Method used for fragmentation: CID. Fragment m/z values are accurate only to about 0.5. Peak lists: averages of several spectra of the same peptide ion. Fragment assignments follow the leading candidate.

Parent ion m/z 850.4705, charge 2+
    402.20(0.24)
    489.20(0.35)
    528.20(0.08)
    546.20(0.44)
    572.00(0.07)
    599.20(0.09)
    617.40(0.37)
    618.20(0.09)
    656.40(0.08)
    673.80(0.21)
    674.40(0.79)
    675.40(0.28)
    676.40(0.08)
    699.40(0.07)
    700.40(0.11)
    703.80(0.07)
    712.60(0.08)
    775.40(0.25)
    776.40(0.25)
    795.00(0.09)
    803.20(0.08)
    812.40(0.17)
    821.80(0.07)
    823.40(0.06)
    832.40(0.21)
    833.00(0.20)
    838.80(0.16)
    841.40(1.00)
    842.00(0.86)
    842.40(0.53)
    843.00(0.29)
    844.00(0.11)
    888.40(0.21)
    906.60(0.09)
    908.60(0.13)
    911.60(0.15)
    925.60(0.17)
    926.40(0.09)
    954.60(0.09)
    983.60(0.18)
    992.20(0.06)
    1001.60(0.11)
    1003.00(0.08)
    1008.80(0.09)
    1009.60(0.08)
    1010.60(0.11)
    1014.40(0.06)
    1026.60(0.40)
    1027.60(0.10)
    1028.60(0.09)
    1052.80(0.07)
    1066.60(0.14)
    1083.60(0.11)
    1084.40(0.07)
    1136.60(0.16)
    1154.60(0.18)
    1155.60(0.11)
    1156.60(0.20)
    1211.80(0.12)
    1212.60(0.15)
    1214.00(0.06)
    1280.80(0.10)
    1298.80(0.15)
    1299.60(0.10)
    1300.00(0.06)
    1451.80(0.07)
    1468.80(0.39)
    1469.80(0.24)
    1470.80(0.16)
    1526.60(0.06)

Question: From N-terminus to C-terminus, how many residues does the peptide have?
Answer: Length: 18 residues.

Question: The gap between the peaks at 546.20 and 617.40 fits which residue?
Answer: gap=71.20; residue=alanine (A); residue mass=71.04

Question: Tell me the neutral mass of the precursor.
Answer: (m/z − 1.00728) × 2 = 1698.926 Da.

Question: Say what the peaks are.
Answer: y4 = 402.20, y5 = 489.20, y6 = 546.20, y7 = 617.40, y8 = 674.40, y9 = 775.40, y10 = 888.40, y11 = 1001.60, y15++ = 700.40, b7 = 699.40, b8 = 812.40, b9 = 925.60, b10 = 1026.60, b11 = 1083.60, b12 = 1154.60, b14 = 1298.80, b16 = 1468.80, y8-H2O = 656.40, b11-NH3 = 1066.60, b12-H2O = 1136.60, b16-NH3 = 1451.80, parent-H2O++ = 841.40, y8 isotope = 675.40, b9 isotope = 926.40, b10 isotope = 1027.60, b11 isotope = 1084.40, b12 isotope = 1155.60

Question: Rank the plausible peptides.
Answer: {"NVSGELVLLTGAGSGIGR": "99%"}

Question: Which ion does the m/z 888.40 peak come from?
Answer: The peak at m/z 888.40 is y10: the last 10 residues (LTGAGSGIGR), charge 1+.

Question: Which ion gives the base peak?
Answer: m/z 841.40 = parent-H2O++; the whole peptide after loss of water.